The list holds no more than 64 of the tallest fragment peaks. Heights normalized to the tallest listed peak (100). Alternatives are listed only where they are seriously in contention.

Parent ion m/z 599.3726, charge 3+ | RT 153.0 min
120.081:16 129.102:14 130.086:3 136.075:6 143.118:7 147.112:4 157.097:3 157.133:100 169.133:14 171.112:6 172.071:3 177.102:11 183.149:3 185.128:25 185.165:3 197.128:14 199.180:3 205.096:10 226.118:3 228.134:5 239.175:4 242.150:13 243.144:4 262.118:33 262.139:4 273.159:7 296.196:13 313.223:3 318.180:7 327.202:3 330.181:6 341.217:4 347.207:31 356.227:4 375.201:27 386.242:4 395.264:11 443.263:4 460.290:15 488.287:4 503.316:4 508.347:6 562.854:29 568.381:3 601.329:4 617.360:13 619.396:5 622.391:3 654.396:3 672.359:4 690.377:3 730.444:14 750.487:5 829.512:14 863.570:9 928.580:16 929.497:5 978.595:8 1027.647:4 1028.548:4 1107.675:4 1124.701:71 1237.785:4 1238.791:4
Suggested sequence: AIGFGLIPVVVINKIDK (prob. 99%)
Molecular formula: C86H146N20O21
Theoretical neutral mass: 1795.0971 Da
Error: -0.7 ppm
Explained intensity: 78%
Bond coverage: 12 of 16
Neutral mass: 1795.096 Da
Order taken from the database: A1-I2, F4-L6, K14-I15
What each peak is:
120.081 16 imm F
129.102 14 y1-H2O
130.086 3 y1-NH3
136.075 6 n/a
143.118 7 int(IG-CO)
147.112 4 y1
157.097 3 n/a
157.133 100 a2
169.133 14 int(PV-CO)
171.112 6 int(IG)
172.071 3 n/a
177.102 11 int(GF-CO)
183.149 3 n/a
185.128 25 b2
185.165 3 n/a
197.128 14 int(PV)
199.180 3 n/a
205.096 10 int(GF)
226.118 3 n/a
228.134 5 int(IN)
239.175 4 n/a
242.150 13 b3
243.144 4 int(NK)
262.118 33 int(GFG)
262.139 4 y2
273.159 7 n/a
296.196 13 int(PVV)
313.223 3 n/a
318.180 7 int(IGF)
327.202 3 int(VIN)
330.181 6 n/a
341.217 4 n/a
347.207 31 n/a
356.227 4 int(INK)
375.201 27 int(IGFG)
386.242 4 n/a
395.264 11 int(PVVV)
443.263 4 n/a
460.290 15 n/a
488.287 4 n/a
503.316 4 y4
508.347 6 int(PVVVI)
562.854 29 y10++
568.381 3 n/a
601.329 4 n/a
617.360 13 y5
619.396 5 y11++
622.391 3 int(PVVVIN)
654.396 3 b7-H2O
672.359 4 n/a
690.377 3 n/a
730.444 14 y6
750.487 5 n/a
829.512 14 y7
863.570 9 n/a
928.580 16 y8
929.497 5 n/a
978.595 8 n/a
1027.647 4 y9
1028.548 4 n/a
1107.675 4 y10-NH3
1124.701 71 y10
1237.785 4 y11
1238.791 4 y11 M+1

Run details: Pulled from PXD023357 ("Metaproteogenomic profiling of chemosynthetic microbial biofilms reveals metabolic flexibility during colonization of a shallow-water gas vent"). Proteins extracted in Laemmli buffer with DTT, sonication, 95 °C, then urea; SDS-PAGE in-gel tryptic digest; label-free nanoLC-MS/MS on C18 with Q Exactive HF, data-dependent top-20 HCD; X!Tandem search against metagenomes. The digestion used trypsin.